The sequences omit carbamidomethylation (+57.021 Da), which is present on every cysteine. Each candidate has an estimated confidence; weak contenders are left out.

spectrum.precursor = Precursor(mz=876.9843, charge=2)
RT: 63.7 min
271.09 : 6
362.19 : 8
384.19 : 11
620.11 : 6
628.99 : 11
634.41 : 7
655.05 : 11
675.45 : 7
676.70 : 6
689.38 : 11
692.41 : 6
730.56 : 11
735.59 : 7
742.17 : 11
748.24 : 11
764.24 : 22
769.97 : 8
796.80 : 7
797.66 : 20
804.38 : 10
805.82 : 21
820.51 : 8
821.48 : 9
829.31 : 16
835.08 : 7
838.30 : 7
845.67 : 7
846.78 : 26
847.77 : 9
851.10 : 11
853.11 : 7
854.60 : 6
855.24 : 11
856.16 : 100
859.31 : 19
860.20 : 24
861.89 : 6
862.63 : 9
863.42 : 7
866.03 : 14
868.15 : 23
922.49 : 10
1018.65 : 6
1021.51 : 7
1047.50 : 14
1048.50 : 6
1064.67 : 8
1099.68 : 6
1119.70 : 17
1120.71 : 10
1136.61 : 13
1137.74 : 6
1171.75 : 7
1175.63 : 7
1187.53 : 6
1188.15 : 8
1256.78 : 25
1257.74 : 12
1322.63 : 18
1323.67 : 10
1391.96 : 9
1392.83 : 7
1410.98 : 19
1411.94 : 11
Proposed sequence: [Carbamyl]-VQLLHTQNTSLINTK
How sure: 0.85
Close rivals: anything else - 0.15
Formula: C75H129N23O25
Calculated monoisotopic mass: 1751.9530 Da
Precursor mass error: +0.6 ppm
Intensity explained: 23%
Backbone bonds with an ion: 7 of 14
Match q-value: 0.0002
Observed mass: 1751.954 Da
Order taken from the database: V1-Q2, Q7-T9, S10-I12, N13-K15
Identified fragments:
362.19,y3
675.45,y6
1018.65,y9
1119.70,y10
1256.78,y11
628.99,y11^2
742.17,y13^2
271.09,b2
384.19,b3
634.41,b5
735.59,b6
1391.96,b12
845.67,b7-H2O
868.15,p-H2O^2
1120.71,y10 iso1
1257.74,y11 iso1
1392.83,b12 iso1

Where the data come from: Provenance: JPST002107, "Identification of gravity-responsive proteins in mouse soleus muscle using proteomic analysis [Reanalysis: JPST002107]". The sample was obtained from Mus musculus. The sample: strain: C57BL/6J; material: soleus muscle; treatment: hindlimb unloading. The protein sample was treated with trypsin for digestion. Run on LTQ Orbitrap Elite. Fragments were measured at unit resolution, so match them within 0.5 m/z.